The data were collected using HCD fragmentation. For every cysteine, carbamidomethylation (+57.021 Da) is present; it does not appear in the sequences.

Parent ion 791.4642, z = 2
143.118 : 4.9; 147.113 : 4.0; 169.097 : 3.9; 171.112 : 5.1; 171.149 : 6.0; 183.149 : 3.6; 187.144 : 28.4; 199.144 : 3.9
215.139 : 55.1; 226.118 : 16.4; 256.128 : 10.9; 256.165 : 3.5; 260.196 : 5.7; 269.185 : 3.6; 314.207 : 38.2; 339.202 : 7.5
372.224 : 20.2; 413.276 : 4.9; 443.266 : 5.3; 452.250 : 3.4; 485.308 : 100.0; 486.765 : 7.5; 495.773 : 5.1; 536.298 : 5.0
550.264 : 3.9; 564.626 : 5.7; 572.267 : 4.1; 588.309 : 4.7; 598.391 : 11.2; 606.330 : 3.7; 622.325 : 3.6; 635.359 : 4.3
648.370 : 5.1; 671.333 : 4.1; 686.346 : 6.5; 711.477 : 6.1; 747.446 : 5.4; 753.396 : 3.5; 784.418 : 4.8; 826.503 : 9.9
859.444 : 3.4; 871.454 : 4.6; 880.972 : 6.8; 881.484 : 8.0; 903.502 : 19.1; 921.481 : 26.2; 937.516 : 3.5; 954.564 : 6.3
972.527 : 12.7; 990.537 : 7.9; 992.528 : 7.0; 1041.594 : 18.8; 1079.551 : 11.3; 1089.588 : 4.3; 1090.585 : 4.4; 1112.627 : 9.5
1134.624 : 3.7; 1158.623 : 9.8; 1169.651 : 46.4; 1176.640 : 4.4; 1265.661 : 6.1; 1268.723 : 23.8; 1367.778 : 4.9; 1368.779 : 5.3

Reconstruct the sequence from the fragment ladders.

Precursor m/z = 791.4642, charge = 2+, neutral mass = 1580.914 Da.

In the y series, reading runs from the C-terminus and begins at water plus a proton (19.018):
y1 147.113: +128.095 = K
y2 260.196: +113.083 = L/I
y4 485.308: +225.112 = a gap, perhaps P + Q
y5 598.391: +113.083 = L/I
y6 711.477: +113.086 = L/I
y7 826.503: +115.026 = D
y8 954.564: +128.061 = Q
y9 1041.594: +87.030 = S
y10 1112.627: +71.033 = A
y11 1169.651: +57.024 = G
y12 1268.723: +99.072 = V
y13 1367.778: +99.055 = V
Final y -> MH+: 214.14 = a gap, perhaps L/I + T

b ions: N-terminus first, starting mass one proton (1.007):
b2 215.139: +214.132 = a gap, perhaps L/I + T
b3 314.207: +99.068 = V
b4 413.276: +99.069 = V
b 871.454: +458.178 = an open gap

So far the sequence reads [gap 214.132]VVGASQDLL[gap 225.112]LK, with masses in place of the unread parts. Each L may be isoleucine.

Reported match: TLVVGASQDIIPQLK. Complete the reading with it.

- TL: calculated 214.132, observed 214.132
- PQ: calculated 225.111, observed 225.112
Peptide mass: 1580.914 Da (calculated).

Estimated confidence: 99%
Assignments:
y4 485.308
b2 215.139
y11 1169.651
b3 314.207
a2 187.144
y12 1268.723
y9 1041.594
internal PQ 226.118
y5 598.391
y7 826.503
y10 1112.627
internal IPQ 339.202
y8 954.564
y6 711.477
internal VV-CO 171.149
y2 260.196
y13 M+1 1368.779
b4 413.276
y13 1367.778
b9 871.454
y1 147.113
internal VV 199.144
internal VVG 256.165